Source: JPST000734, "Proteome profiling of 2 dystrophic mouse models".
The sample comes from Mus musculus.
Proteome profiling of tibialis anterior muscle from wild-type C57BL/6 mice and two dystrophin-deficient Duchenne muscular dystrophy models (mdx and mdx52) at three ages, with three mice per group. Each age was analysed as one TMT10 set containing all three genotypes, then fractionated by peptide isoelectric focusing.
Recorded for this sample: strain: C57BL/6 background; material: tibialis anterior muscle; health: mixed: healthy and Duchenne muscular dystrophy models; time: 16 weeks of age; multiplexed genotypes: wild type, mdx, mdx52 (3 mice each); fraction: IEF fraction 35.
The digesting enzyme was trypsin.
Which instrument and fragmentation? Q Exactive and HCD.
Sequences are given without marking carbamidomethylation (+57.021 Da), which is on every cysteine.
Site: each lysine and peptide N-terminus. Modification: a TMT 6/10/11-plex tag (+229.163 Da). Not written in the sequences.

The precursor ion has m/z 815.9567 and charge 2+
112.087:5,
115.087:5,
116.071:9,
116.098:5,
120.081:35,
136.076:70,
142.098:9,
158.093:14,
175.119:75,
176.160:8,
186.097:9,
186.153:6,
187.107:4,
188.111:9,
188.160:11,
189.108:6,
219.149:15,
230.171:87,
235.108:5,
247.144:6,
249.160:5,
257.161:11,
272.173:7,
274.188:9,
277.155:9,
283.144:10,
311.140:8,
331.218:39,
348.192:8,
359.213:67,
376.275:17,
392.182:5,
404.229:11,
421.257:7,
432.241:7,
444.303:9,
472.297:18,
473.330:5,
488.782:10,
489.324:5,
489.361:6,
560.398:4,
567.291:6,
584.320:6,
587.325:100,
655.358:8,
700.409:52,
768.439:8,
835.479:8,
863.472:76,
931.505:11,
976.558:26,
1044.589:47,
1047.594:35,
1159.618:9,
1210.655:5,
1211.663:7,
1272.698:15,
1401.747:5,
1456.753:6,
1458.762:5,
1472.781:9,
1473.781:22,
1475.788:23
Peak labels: 112.087: imm R-NH3; 120.081: imm F; 136.076: imm Y; 158.093: y1-NH3; 175.119: y1; 219.149: int FV-CO; 230.171: whole tag; 235.108: int AY; 247.144: int FV; 249.160: int LY-CO; 257.161: y2-NH3; 274.188: y2; 277.155: int LY; 283.144: int YF-CO; 311.140: int YF; 331.218: a1; 348.192: int YLA; 359.213: b1; 392.182: int DLY; 404.229: y3-NH3; 421.257: y3; 444.303: a2; 472.297: b2; 567.291: y4-NH3; 584.320: y4; 587.325: b3; 655.358: y5; 700.409: b4; 768.439: y6; 835.479: a5; 863.472: b5; 931.505: y7; 976.558: b6; 1044.589: y8; 1047.594: b7; 1159.618: y9; 1210.655: b8; 1211.663: b8 isotope; 1272.698: y10
Match: ELDLYLAYFVR
ID confidence: 0.99
Molecular formula: C76[13C]4H120N15[15N]O20 | Precursor mass error: +1.2 ppm | Explained intensity: 82% | Cleavages seen: 10 of 10 | Protein: Nuclear factor 1 C-type (Nfic, P70255) | Location: 175-185 | Order not shown by the fragments: none